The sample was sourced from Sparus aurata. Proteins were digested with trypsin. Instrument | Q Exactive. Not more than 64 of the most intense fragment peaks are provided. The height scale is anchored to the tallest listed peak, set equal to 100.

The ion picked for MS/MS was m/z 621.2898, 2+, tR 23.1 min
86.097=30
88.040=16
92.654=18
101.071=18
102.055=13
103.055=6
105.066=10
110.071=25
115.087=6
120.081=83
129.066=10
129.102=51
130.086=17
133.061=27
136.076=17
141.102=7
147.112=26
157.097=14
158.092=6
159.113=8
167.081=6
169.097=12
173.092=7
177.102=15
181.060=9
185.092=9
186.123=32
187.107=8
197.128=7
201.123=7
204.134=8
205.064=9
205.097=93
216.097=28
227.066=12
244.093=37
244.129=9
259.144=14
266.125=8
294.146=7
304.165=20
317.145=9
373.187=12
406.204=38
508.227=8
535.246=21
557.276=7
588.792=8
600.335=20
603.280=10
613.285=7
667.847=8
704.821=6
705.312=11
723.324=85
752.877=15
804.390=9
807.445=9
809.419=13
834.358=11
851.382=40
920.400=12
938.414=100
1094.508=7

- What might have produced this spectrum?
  {"FGVSQTSEGSSR": "firm, 99%"}

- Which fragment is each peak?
  406.20 = y4, 535.25 = y5 +E, 723.32 = y7 +TS, 851.38 = y8 +Q, 938.41 = y9 +S, 1094.51 = y11 +GV, 205.10 = b2 +FG, 304.17 = b3 +V, 158.09 = y1-NH3, 705.31 = y7-H2O, 834.36 = y8-NH3, 920.40 = y9-H2O, 373.19 = b4-H2O, 603.28 = b6-NH3, 177.10 = a2, 129.10 = internal GV-CO, 157.10 = internal GV, 159.11 = internal VS-CO, 169.10 = internal VS-H2O, 187.11 = internal VS, 216.10 = internal SQ, 244.13 = internal GVS, 317.15 = internal SQT, 101.07 = immonium Q, 102.06 = immonium E, 120.08 = immonium F

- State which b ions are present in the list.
  b2 and b3.

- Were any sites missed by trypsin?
  The peptide contains none.